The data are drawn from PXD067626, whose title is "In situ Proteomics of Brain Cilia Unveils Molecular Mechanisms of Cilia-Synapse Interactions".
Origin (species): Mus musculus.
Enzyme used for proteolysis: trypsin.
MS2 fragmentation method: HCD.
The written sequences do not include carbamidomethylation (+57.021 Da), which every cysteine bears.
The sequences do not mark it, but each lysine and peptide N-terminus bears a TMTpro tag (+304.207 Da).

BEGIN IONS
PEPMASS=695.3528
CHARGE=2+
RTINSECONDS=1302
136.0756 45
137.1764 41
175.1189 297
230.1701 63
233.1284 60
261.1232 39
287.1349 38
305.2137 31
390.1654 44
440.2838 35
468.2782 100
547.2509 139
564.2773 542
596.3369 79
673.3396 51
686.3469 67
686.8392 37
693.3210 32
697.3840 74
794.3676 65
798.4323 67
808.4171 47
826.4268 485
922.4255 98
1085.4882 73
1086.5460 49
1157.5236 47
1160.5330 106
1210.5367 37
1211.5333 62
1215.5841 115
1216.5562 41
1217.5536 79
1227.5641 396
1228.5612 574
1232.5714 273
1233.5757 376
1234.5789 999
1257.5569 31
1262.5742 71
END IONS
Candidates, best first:
1. YQTEPYER - very high, 99%
Mods: only the fixed ones
Calculated monoisotopic mass: 1388.6897 Da
Precursor error: +1.0 ppm
Explained intensity: 42%
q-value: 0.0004
Protein match: Peptidyl-prolyl cis-trans isomerase-like 4 (Ppil4, Q9CXG3)
Position in protein: 461-468
Protein's organism: Mus musculus
Precursor neutral mass: 1388.691 Da
Residues whose order the peaks leave open: P5-Y6
Fragment annotation: 136.0756 immonium Y; 175.1189 y1+; 287.1349 y2-NH3+; 305.2137 tag ion; 390.1654 internal EPY; 440.2838 a1+; 468.2782 b1+; 547.2509 y4-NH3+; 564.2773 y4+; 596.3369 b2+; 686.3469 prec-H2O++; 686.8392 prec-NH3++; 693.3210 y5+; 697.3840 b3+; 794.3676 y6+; 798.4323 a4+; 808.4171 b4-H2O+; 826.4268 b4+; 922.4255 y7+; 1086.5460 b6+; 1215.5841 b7+